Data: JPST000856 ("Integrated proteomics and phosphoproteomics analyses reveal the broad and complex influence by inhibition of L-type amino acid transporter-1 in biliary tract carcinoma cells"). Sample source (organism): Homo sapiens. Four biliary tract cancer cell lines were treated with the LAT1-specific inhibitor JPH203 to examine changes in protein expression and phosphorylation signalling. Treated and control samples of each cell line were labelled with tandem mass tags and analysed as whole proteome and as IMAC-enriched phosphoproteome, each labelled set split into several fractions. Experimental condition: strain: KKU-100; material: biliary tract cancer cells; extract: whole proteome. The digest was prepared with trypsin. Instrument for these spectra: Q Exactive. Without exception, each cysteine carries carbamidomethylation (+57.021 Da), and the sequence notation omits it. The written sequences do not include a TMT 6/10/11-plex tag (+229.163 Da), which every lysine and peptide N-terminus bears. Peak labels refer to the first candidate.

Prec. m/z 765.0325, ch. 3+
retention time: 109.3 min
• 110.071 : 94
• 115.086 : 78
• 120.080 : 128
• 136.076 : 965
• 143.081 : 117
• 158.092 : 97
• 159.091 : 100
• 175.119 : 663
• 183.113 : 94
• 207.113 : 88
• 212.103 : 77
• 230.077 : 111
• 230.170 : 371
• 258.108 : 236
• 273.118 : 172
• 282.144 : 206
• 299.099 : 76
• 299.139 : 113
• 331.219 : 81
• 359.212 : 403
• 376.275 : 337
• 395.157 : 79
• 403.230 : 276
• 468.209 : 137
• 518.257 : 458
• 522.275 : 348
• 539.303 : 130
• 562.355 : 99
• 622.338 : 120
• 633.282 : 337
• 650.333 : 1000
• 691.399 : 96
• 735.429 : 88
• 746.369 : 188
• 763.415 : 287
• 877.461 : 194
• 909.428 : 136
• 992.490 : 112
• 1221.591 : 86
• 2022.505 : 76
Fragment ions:
115.09	internal-AA-CO
136.08	Imm-Y
143.08	internal-AA
158.09	y1-NH3
175.12	y1
230.08	internal-ND
230.17	cleaved tag
273.12	y2-NH3
331.22	a1
359.21	b1
403.23	y3
518.26	y4
522.28	b2
622.34	a3
633.28	y5
650.33	b3
746.37	y6
763.42	b4
877.46	b5
909.43	y7
992.49	b6
1221.59	b9
Interpretation: EYQLNDSAAYYLN(deam)DLDR
Reliability: 99%
Modifications: deamidation on N13
Formula: C98[13C]4H150N23[15N]O36
Error: +0.3 ppm
Matched intensity: 75%
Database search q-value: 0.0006
Measured neutral mass: 2292.076 Da